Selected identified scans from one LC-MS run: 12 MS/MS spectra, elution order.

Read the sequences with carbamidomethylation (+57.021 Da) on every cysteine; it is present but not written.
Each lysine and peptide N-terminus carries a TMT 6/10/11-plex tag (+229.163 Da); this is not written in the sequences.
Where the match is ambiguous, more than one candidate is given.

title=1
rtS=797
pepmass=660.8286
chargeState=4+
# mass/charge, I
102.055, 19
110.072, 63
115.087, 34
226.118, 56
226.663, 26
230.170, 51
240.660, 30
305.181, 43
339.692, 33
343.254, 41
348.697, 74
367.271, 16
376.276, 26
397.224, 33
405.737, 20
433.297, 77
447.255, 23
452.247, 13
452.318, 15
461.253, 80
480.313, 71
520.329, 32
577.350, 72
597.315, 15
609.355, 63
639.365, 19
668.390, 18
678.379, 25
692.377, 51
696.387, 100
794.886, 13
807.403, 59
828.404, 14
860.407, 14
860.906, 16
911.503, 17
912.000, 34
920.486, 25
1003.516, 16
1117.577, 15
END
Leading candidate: LHESPQMAAQHNM(ox)IDDGSGK 85%; LHESPQM(ox)AAQHNMIDDGSGK 15%
The doubt is over which residue is modified.
Elemental formula: C104[13C]8H180N30[15N]2O37S2 | Error: +0.6 ppm | Matched intensity: 84% | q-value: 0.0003 | Residues the ladder does not order: A8-M13
Fragment matches (first sequence): imm E 102.055, imm H 110.072, internal PQ 226.118, cleaved tag 230.170, b2(2+) 240.660, b3(2+) 305.181, b4-H2O(2+) 339.692, b1 343.254, b4(2+) 348.697, y1 376.276, b5(2+) 397.224, y2 433.297, b6-H2O(2+) 452.247, a2 452.318, b6(2+) 461.253, b2 480.313, y3 520.329, y4 577.350, b3 609.355, a4 668.390, b4-H2O 678.379, y5 692.377, b4 696.387, y13(2+) 794.886, y6 807.403, y14-CH4SO(2+) 828.404, y14(2+) 860.407, b13(2+) 860.906, y7 920.486

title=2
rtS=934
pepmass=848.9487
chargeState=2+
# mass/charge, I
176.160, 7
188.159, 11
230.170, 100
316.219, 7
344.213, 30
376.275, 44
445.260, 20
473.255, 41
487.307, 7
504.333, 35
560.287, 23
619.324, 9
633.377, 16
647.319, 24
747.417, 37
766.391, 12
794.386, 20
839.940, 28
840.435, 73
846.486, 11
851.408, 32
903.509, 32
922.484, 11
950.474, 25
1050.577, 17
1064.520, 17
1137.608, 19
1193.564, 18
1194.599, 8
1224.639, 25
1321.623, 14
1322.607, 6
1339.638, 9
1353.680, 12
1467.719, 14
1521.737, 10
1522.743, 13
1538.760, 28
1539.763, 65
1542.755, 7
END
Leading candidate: NESSFGVNEQK 99%
Elemental formula: C67[13C]8H119N17[15N]2O25 | Error: -0.3 ppm | Matched intensity: 81% | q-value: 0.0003 | Residues the ladder does not order: none
Fragment matches: cleaved tag 230.170, a1 316.219, b1 344.213, y1 376.275, a2 445.260, b2 473.255, y2-NH3 487.307, y2 504.333, b3 560.287, a4 619.324, y3 633.377, b4 647.319, y4 747.417, a5 766.391, b5 794.386, precursor-H2O(2+) 839.940, precursor-NH3(2+) 840.435, y5 846.486, b6 851.408, y6 903.509, a7 922.484, b7 950.474, y7 1050.577, b8 1064.520, y8 1137.608, b9 1193.564, y9 1224.639, b10 1321.623, y10 1353.680

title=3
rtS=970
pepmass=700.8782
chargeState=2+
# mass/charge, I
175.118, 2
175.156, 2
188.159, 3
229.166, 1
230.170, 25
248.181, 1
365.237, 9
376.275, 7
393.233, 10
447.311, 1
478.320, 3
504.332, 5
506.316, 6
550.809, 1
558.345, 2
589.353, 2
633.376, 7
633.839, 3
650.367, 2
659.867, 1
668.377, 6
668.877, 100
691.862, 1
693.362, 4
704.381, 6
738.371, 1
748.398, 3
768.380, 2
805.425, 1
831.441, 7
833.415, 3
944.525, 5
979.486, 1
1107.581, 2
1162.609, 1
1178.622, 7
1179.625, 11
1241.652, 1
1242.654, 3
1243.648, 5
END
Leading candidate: YLM(ox)DEGAK 99%
Elemental formula: C56[13C]8H103N11[15N]2O19S | Error: -0.3 ppm | Matched intensity: 74% | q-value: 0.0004 | Residues the ladder does not order: none
Fragment matches: cleaved tag 230.170, a1 365.237, y1 376.275, b1 393.233, y2 447.311, a2 478.320, y3 504.332, b2 506.316, b3-CH4SO 589.353, y4 633.376, precursor-CH4SO(2+) 668.877, b4-CH4SO 704.381, y5 748.398, b4 768.380, y6-CH4SO 831.441, y7-CH4SO 944.525

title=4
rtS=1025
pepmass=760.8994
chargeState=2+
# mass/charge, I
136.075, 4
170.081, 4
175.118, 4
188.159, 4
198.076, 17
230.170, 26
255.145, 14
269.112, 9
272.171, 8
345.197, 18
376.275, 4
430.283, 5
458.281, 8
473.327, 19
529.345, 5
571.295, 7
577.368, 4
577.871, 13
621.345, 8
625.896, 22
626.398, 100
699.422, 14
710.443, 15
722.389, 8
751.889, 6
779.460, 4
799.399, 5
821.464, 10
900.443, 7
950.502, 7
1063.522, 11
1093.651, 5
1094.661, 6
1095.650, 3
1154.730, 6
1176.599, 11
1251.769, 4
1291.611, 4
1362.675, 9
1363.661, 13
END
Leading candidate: DLYTVEANNPR 99%
Elemental formula: C63[13C]4H106N17[15N]O22 | Error: +0.6 ppm | Matched intensity: 37% | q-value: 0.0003 | Residues the ladder does not order: A7-N9
Fragment matches: imm Y 136.075, y1 175.118, cleaved tag 230.170, y2-NH3 255.145, y2 272.171, b1 345.197, a2 430.283, b2 458.281, y5 571.295, b3 621.345, b4 722.389, precursor-H2O(2+) 751.889, y7 799.399, b5 821.464, y8 900.443, b6 950.502, y9 1063.522, y10 1176.599

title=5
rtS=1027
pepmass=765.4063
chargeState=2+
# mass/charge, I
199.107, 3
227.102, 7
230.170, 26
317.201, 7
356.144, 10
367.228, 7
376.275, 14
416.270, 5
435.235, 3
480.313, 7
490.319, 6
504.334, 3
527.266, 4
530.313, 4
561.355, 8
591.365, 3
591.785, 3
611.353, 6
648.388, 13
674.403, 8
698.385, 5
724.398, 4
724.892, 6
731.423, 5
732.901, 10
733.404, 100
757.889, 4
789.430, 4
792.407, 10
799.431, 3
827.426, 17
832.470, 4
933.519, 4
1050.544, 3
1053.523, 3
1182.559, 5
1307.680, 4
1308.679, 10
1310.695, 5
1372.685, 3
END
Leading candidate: SVNFDM(ox)TNK 90%
Elemental formula: C60[13C]8H110N14[15N]2O21S | Error: +1.3 ppm | Matched intensity: 53% | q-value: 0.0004 | Residues the ladder does not order: F4-D5
Fragment matches: cleaved tag 230.170, b1 317.201, y1 376.275, b2 416.270, y2 490.319, b3 530.313, y3 591.365, y4-CH4SO 674.403, precursor-CH4SO(2+) 733.404, y5-CH4SO 789.430, b5 792.407, y7-CH4SO 1050.544

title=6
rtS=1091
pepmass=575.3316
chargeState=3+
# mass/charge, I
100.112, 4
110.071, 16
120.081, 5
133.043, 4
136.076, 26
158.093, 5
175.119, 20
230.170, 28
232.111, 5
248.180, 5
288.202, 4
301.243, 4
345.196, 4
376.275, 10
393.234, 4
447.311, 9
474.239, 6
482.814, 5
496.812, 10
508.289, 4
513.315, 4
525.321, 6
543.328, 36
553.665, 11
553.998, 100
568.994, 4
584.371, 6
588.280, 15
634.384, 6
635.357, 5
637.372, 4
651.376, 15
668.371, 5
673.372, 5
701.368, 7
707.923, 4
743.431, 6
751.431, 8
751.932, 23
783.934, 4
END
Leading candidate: YLEKPM(ox)EIAR 90%
Elemental formula: C72[13C]8H132N16[15N]2O21S | Error: -0.8 ppm | Matched intensity: 45% | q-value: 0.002 | Residues the ladder does not order: L2-E3, P5-A9
Fragment matches: imm Y 136.076, y1-NH3 158.093, y1 175.119, cleaved tag 230.170, b1 393.234, b4(2+) 496.812, precursor-CH4SO(3+) 553.998, b3 635.357, y6-CH4SO 668.371

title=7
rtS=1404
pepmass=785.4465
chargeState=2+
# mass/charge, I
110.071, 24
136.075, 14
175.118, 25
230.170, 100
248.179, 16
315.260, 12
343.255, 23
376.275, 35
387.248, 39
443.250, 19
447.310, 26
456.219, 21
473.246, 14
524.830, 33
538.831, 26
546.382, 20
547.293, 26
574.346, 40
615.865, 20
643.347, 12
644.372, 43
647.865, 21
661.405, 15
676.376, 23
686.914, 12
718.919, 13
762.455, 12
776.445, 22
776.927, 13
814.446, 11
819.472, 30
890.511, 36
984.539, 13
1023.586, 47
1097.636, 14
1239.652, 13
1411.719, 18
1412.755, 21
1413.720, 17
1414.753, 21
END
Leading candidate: TSEPGLLGLPSNR 99%
Elemental formula: C65[13C]4H117N18[15N]O22 | Error: +3.8 ppm | Matched intensity: 35% | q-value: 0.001 | Residues the ladder does not order: S2-E3, P4-L6, P10-N12
Fragment matches: y1 175.118, cleaved tag 230.170, y4-NH3 456.219, y4 473.246, b3 547.293, y6 643.347, precursor-H2O(2+) 776.445, precursor-NH3(2+) 776.927, b6 814.446, b8 984.539, y10 1023.586, b9 1097.636, y12 1239.652

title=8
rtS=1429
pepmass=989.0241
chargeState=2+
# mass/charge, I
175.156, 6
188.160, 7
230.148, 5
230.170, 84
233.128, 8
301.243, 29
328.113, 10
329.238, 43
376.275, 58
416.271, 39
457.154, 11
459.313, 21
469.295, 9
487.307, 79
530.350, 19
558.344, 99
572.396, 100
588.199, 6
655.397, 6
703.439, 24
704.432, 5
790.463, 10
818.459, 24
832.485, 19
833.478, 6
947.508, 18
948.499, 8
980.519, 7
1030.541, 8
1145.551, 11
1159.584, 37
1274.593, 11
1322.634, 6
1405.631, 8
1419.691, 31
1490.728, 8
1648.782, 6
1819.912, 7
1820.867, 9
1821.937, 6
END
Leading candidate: VSAAPYPDDEMPVK 99%
Elemental formula: C83[13C]8H143N17[15N]2O27S | Error: +0.3 ppm | Matched intensity: 92% | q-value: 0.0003 | Residues the ladder does not order: P7-D8, P12-V13
Fragment matches: cleaved tag 230.170, a1 301.243, internal PDD 328.113, b1 329.238, y1 376.275, b2 416.271, internal PDDE 457.154, a3 459.313, b3-H2O 469.295, b3 487.307, a4 530.350, b4 558.344, y3 572.396, internal PDDEM 588.199, b5 655.397, y4 703.439, a6 790.463, b6 818.459, y5 832.485, y6 947.508, precursor-NH3(2+) 980.519, b8 1030.541, b9 1145.551, y8 1159.584, b10 1274.593, y9 1322.634, b11 1405.631, y10 1419.691, y11 1490.728, y13 1648.782

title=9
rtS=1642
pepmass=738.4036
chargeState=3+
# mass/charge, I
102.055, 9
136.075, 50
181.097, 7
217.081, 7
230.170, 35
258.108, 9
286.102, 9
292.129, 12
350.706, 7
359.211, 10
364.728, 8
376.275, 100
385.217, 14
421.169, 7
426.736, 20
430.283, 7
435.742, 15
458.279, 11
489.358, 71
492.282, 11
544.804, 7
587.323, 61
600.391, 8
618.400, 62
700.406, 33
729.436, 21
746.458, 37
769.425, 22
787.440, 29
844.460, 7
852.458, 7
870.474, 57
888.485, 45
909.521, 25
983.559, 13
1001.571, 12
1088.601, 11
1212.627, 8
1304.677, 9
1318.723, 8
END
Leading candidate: EVEISTISSEYQEIK 99%
Elemental formula: C92[13C]8H163N19[15N]2O34 | Error: +0.4 ppm | Matched intensity: 88% | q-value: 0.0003 | Residues the ladder does not order: S9-E10
Fragment matches: imm E 102.055, imm Y 136.075, internal SE 217.081, cleaved tag 230.170, internal QE 258.108, internal YQ 292.129, b1 359.211, y4-H2O(2+) 364.728, y1 376.275, internal EYQ 421.169, a2 430.283, b2 458.279, y2 489.358, b3 587.323, y3-H2O 600.391, y3 618.400, b4 700.406, y4-NH3 729.436, y4 746.458, b5-H2O 769.425, b5 787.440, b6-H2O 870.474, b6 888.485, y5 909.521, b7-H2O 983.559, b7 1001.571, b8 1088.601, y8 1212.627, b10 1304.677

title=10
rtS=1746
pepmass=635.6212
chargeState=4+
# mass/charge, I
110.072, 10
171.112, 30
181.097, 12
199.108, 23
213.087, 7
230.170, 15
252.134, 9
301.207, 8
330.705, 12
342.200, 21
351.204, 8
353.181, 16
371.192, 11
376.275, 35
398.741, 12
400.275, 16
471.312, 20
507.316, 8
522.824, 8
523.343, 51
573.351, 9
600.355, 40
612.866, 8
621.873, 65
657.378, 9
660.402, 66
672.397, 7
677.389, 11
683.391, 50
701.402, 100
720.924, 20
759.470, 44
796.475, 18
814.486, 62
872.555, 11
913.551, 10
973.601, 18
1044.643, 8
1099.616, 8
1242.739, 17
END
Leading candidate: AVAETLVADPTPTATIVHFK 99%
Elemental formula: C111[13C]8H193N25[15N]2O33 | Error: +3.7 ppm | Matched intensity: 90% | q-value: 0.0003 | Residues the ladder does not order: A8-D9
Fragment matches: imm H 110.072, internal VA 171.112, internal PT-H2O 181.097, internal PT 199.108, internal DP 213.087, cleaved tag 230.170, b1 301.207, y3(2+) 330.705, internal TPTA 371.192, y1 376.275, b2 400.275, b3 471.312, y7(2+) 522.824, y2 523.343, y8(2+) 573.351, b4 600.355, y9-H2O(2+) 612.866, y9(2+) 621.873, y3 660.402, y10(2+) 672.397, b5-H2O 683.391, b5 701.402, y11(2+) 720.924, y4 759.470, b6-H2O 796.475, b6 814.486, y5 872.555, b7 913.551, y6 973.601, y7 1044.643, b9 1099.616, y9 1242.739

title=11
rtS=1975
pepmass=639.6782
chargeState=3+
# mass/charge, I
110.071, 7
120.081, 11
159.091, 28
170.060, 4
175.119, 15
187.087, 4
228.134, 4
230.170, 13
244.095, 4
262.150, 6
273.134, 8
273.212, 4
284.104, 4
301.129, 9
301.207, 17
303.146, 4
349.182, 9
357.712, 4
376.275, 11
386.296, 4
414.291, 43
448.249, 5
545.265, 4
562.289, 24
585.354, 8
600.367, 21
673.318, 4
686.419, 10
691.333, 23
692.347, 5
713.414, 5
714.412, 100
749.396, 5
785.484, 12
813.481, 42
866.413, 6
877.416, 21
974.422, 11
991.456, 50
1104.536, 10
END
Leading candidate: AIWNVINWENVSSR 99%
Elemental formula: C84[13C]4H134N23[15N]O24 | Error: +1.1 ppm | Matched intensity: 86% | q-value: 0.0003 | Residues the ladder does not order: none
Fragment matches: imm W 159.091, y1 175.119, internal IN 228.134, cleaved tag 230.170, y2 262.150, y5-NH3(2+) 273.134, a1 273.212, internal WN 301.129, b1 301.207, y3 349.182, a2 386.296, b2 414.291, y4 448.249, y5-NH3 545.265, y5 562.289, b3 600.367, y6-H2O 673.318, a4 686.419, y6 691.333, b4 714.412, a5 785.484, b5 813.481, y7 877.416, y8-NH3 974.422, y8 991.456, y9 1104.536

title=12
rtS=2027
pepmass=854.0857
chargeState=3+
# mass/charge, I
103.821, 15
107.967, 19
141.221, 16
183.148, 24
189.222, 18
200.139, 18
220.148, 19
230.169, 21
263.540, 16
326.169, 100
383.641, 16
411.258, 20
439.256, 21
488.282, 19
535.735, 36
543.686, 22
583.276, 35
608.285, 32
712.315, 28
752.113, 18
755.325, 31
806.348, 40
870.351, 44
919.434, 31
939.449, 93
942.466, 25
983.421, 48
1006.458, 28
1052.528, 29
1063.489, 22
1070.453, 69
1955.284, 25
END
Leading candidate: SSM(ox)GM(ox)DISPIDLINIESFSSR 90%
Elemental formula: C105[13C]4H179N26[15N]O39S2 | Error: -1.8 ppm | Matched intensity: 65% | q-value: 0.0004 | Residues the ladder does not order: S1-G4, P9-L12, N14-I15, S17-R21
Fragment matches: cleaved tag 230.169, internal PID 326.169, internal ISPI 411.258, y5 583.276, b4 608.285, y6 712.315, b5 755.325, b6-CH4SO 806.348, b6 870.351, b7-CH4SO 919.434, y8 939.449, b7 983.421, b8-CH4SO 1006.458, y9 1052.528, b8 1070.453

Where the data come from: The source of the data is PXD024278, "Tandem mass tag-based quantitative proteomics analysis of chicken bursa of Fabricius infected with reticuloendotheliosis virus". The analysed material came from Gallus gallus. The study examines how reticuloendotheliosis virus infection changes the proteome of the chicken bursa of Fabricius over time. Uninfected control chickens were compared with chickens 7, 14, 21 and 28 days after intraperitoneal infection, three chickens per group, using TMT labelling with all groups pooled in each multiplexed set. Sample details: strain: specific-pathogen-free chicken; material: bursa of Fabricius; fraction: 5. The protein sample was treated with trypsin for digestion. Fragmentation was carried out by HCD, with Q Exactive Plus as the instrument.